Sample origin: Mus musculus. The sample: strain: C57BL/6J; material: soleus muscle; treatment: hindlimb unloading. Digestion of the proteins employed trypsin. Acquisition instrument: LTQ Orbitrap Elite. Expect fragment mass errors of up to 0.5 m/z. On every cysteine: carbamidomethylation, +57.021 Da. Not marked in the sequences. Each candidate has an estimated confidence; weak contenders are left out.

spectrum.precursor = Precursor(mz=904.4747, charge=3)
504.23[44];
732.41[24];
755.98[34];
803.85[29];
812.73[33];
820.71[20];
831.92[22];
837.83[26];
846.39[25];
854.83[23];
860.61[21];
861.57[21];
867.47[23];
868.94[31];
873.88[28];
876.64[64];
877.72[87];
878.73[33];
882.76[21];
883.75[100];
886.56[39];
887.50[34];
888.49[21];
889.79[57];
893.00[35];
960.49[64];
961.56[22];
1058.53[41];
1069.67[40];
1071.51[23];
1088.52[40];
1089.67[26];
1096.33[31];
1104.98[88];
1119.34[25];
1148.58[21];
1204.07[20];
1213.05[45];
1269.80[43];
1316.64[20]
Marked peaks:
* 504.23 = y4
* 732.41 = y6
* 846.39 = y7
* 960.49 = y8
* 1088.52 = y9
* 1316.64 = y11
* 837.83 = y22+++
* 755.98 = b14++
* 812.73 = b15++
* 876.64 = b16++
* 1104.98 = b20++
* 1148.58 = b21++
* 1213.05 = b22++
* 1071.51 = y9-NH3
* 867.47 = b16-H2O++
* 803.85 = b15-H2O++ or b15-NH3++
* 1204.07 = b22-NH3++ or b22-H2O++
* 961.56 = y8 iso1
* 1089.67 = y9 iso1
Best match: TVPKEISPDTTLLDLQNNDISELR
Conf.: 0.90
PTMs: none
Theoretical neutral mass: 2710.4025 Da
Bonds covered: 10 of 23
Source protein: Biglycan (Bgn, P28653)
Location: 84-107
Organism: Mus musculus
Order taken from the database: T1-V2, P3-L13, D19-I20, L23-R24